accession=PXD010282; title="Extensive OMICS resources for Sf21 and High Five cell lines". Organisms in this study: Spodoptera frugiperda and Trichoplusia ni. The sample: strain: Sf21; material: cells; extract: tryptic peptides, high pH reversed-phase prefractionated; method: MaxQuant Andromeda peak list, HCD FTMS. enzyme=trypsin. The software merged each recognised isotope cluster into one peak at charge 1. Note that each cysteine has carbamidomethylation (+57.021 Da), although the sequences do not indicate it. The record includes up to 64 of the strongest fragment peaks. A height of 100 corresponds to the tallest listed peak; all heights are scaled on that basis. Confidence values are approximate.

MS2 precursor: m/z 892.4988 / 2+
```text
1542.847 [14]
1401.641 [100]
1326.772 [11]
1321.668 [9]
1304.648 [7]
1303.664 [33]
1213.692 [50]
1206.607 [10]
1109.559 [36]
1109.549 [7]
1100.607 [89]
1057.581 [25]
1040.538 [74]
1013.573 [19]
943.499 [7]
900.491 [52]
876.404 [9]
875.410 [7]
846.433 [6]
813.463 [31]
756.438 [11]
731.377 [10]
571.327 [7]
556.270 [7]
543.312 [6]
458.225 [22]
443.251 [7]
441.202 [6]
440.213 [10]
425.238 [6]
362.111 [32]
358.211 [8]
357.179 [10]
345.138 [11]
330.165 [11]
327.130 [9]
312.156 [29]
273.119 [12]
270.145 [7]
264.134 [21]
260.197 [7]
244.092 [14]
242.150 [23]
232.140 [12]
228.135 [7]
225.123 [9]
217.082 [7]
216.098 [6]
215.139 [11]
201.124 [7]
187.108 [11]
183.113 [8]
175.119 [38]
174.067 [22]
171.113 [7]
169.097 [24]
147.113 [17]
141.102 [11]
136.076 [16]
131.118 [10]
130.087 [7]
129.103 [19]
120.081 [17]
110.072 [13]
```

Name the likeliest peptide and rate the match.
IQDTLISLSGPNSIIGR
Confidence: confident

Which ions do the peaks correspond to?
175.119 -> y1 | 225.123 -> b2-17 | 232.140 -> y2 | 242.150 -> b2 | 312.156 -> internal DTL-18 | 327.130 -> internal QDT-18 | 330.165 -> internal DTL | 345.138 -> internal QDT | 357.179 -> b3 | 440.213 -> b4-18 | 441.202 -> b4-17 | 443.251 -> internal DTLI | 458.225 -> b4 | 756.438 -> y7 | 813.463 -> y8 | 900.491 -> y9 | 1013.573 -> y10 | 1100.607 -> y11 | 1213.692 -> y12 | 1326.772 -> y13 | 1542.847 -> y15

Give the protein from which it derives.
Superoxide dismutase [Cu-Zn] (LOC118276181, A0A9E8G712, Spodoptera frugiperda), residues 98 to 114; it is shared, with other genes numbering 1.

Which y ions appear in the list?
y1, y2, y7, y8, y9, y10, y11, y12, y13 and y15.

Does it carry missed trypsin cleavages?
None present.

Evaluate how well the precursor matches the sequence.
Calculated m/z: 892.4993; error: -0.5 ppm.